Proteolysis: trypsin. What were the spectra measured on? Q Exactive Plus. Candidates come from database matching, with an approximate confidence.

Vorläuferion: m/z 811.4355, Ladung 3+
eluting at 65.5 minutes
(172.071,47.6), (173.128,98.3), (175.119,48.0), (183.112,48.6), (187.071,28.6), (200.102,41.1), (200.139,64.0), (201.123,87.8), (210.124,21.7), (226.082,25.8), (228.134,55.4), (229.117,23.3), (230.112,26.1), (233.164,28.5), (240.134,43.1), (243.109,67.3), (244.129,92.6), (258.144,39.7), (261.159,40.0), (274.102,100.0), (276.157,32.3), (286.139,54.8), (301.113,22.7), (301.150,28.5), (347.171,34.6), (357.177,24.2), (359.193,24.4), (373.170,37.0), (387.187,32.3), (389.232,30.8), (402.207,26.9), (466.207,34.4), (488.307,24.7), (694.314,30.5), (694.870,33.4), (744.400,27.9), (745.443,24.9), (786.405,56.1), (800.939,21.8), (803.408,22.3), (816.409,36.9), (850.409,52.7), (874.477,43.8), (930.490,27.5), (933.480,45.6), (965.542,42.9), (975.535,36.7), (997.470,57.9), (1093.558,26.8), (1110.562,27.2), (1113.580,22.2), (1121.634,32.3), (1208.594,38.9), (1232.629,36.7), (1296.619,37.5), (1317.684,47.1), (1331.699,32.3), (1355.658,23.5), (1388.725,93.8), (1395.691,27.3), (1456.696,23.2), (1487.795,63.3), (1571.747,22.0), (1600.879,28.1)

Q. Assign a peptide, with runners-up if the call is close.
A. VTGDLAQFLVANDLTEKEVIEK (high)

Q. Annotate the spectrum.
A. int. TGD at 274.102, a2 at 173.128, y12 at 1388.725, b2 at 201.123, y13 at 1487.795, int. GDL at 286.139, b2-H2O at 183.112, y11 at 1317.684, y7 at 874.477, b3-H2O at 240.134, b3 at 258.144, b4 at 373.170, y8 at 975.535, int. AQF at 347.171, y12++ at 694.870, y2 at 276.157, int. EKE at 387.187, y14 at 1600.879, y13++ at 744.400, y6 at 745.443, y4 at 488.307, int. TEK at 359.193, int. GDLA at 357.177, int. AND at 301.113, y14++ at 800.939

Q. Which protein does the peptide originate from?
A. Lipoyl-binding domain-containing protein (PTTT1_LOCUS31707, A0A8J9SCE2), residues 7 to 28.